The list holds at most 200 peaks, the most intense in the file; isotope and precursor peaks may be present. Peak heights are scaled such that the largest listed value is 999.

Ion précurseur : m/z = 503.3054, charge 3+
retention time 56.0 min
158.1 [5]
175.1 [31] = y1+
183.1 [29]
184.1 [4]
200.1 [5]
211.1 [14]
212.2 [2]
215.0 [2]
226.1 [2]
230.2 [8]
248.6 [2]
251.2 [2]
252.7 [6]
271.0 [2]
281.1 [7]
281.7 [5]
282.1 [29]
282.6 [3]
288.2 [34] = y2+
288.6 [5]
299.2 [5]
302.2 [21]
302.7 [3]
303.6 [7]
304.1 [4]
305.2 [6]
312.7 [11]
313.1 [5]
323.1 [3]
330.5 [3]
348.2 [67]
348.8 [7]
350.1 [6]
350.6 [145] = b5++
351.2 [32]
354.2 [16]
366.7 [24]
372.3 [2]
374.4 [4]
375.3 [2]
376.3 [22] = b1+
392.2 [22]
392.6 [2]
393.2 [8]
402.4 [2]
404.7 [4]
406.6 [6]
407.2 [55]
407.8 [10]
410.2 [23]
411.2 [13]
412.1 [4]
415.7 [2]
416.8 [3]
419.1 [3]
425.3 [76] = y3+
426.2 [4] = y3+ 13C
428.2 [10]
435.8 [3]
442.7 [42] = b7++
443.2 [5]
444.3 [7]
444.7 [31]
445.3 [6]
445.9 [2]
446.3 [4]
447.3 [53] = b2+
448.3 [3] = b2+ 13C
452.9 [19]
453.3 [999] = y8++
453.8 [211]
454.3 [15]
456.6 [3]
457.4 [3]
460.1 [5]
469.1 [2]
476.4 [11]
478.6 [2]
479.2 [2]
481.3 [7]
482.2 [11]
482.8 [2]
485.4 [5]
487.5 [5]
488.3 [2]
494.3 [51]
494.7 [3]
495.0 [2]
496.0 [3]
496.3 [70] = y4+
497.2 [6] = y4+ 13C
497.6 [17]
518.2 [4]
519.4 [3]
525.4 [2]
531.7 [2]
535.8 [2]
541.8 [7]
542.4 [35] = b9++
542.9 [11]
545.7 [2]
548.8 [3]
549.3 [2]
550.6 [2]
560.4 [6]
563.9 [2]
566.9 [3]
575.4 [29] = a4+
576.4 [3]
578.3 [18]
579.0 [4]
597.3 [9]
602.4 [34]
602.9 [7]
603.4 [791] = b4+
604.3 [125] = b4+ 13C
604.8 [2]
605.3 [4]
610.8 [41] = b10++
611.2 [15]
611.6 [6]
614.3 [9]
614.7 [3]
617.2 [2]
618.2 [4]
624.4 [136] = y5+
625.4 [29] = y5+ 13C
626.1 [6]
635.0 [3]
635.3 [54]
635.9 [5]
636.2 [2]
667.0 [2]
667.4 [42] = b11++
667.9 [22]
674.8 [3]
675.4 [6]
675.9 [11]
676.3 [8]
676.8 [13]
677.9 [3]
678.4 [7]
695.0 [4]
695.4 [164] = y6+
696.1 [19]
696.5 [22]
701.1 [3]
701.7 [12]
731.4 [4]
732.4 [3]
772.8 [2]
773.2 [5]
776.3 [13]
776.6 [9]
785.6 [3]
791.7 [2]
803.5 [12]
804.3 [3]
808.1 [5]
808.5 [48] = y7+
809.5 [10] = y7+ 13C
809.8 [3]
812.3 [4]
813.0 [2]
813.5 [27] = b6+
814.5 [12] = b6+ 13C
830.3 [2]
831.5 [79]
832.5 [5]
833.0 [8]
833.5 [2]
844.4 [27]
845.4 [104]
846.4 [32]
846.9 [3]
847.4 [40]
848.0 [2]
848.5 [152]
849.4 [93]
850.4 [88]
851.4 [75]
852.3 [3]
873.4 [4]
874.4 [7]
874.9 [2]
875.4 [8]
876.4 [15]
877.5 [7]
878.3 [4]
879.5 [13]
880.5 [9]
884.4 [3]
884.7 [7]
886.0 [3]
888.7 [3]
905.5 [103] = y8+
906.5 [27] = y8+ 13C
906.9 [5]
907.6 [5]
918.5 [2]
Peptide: (tmtpro)-AAGVPIAQAHLR [0.99]
Modifications: a TMTpro tag on the N-terminus
Elemental formula: C61[13C]7H115N19[15N]2O17
Precursor error: -0.8 ppm
Explained intensity: 58%
Backbone bonds with an ion: 10 of 11
From protein: 2-oxoglutarate oxidoreductase, alpha subunit (KY5_4744c, A0A291QDR7)
Protein positions: 564-575
Organism: Streptomyces formicae
Order not shown by the fragments: G3-V4

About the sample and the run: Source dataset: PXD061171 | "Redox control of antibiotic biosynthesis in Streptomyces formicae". The biological material was derived from Streptomyces formicae. The peptides result from digestion with trypsin. Data were collected with CID fragmentation on Orbitrap Eclipse. Fragment m/z values are accurate only to about 0.5.